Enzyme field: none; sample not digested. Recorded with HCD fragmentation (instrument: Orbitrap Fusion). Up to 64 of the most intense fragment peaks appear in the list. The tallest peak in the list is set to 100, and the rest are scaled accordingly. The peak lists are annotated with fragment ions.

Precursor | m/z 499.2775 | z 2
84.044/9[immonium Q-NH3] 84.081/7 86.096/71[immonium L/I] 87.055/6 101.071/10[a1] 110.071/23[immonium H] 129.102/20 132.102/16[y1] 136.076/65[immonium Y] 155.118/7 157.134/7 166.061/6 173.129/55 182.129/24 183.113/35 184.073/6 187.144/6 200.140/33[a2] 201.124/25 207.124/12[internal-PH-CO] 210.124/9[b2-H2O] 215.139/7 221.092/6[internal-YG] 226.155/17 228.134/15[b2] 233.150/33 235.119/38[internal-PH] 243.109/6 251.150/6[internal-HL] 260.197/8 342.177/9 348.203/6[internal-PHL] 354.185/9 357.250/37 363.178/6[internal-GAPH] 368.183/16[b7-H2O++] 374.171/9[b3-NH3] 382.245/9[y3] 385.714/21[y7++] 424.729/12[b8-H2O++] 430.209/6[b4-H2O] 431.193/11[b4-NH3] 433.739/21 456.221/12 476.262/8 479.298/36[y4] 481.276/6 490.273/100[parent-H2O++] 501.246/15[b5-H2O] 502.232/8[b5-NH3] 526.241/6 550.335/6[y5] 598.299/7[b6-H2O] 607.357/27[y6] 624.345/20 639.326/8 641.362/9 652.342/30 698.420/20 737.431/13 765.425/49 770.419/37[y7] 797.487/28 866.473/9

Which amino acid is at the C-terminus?
Leucine or isoleucine (L/I).

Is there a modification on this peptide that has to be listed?
No reportable modification.

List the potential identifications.
QVYGAPHLL (0.99)
Looks chimeric with: SLVNQVPKI, charge 2, m/z 499.31; its peaks: b2 201.124, y2 260.197, y3 357.250, b6 641.362, y6 698.420, y7 797.487